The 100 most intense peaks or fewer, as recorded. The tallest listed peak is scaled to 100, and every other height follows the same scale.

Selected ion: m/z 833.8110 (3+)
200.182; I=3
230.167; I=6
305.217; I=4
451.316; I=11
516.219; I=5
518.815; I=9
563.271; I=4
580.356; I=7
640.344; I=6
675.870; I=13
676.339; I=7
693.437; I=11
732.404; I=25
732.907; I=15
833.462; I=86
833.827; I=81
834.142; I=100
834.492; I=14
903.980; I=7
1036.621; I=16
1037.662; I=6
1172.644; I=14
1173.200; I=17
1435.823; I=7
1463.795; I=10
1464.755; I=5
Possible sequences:
#1 [TMTpro]-FSARPSSIEAIPFVIEK[TMTpro] 0.90
Mods: a TMTpro tag on the N-terminus and a TMTpro tag on K17
Chemical formula: C104[13C]14H189N23[15N]4O31
Monoisotopic mass: 2498.4394 Da
Matched intensity: 22%
Cleavages seen: 5 of 16
Organism: Homo sapiens
Neutral mass: 2498.411 Da
Order taken from the database: F1-E9, A10-I11, P12-V14
Marked peaks:
mz,ion
451.316,y1+
518.815,y6++
580.356,y2+
640.344,b9++
693.437,y3+
732.404,b11++
732.907,b11++ iso1
1036.621,y6+
1463.795,b11+

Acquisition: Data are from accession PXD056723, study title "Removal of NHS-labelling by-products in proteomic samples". Species listed for the study: Homo sapiens and Bos taurus. Recorded for this sample: strain: Expi293; material: cell line tryptic peptides; treatment: Tris quench. The sample was digested using trypsin. Mass spectrometer Orbitrap Ascend, fragmentation HCD.